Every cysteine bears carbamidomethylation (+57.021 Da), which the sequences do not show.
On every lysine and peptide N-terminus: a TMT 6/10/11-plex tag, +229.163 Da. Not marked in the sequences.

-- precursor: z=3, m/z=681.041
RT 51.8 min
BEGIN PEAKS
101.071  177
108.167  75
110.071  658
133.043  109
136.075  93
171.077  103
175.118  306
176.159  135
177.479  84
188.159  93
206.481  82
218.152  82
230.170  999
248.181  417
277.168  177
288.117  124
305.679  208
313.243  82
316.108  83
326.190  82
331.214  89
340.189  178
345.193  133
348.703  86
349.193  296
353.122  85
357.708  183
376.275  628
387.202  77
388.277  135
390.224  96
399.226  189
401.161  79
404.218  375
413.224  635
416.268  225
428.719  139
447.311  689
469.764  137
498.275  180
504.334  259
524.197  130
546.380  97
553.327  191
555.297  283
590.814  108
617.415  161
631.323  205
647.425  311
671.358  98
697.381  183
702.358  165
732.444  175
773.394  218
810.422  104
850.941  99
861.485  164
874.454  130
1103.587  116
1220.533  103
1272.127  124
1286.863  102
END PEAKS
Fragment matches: 101.07 is immonium Q, 110.07 is immonium H, 230.17 is intact tag, 277.17 is b3(2+), 305.68 is b4(2+), 340.19 is b5-H2O(2+), 349.19 is b5(2+), 376.28 is y1, 388.28 is a2, 404.22 is b6-H2O(2+), 413.22 is b6(2+), 416.27 is b2, 469.76 is b7(2+), 498.28 is b8(2+), 504.33 is y2, 553.33 is b3, 555.30 is b9(2+), 590.81 is b10(2+), 617.42 is y3, 697.38 is b5, 732.44 is y4, 861.49 is y5, 1103.59 is y8
Candidate peptides: {"SVHGSQLGNAEDLQK": "99%"}
Modified residues: only the fixed ones; Elemental formula: C81[13C]8H147N23[15N]2O29; Monoisotopic mass: 2040.1006 Da; Matched intensity: 54%; Protein match: Apolipoprotein A-IV (APOA4, Q32PJ2); Species: Bos taurus; Measured neutral mass: 2040.101 Da; Cleavage: one end was not made by the enzyme

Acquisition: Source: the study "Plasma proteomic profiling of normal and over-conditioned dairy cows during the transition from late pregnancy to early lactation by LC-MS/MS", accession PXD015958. Sample species: Bos taurus. The sample: strain: Holstein; material: blood plasma. Proteolytic enzyme: trypsin. The data come from Q Exactive Plus.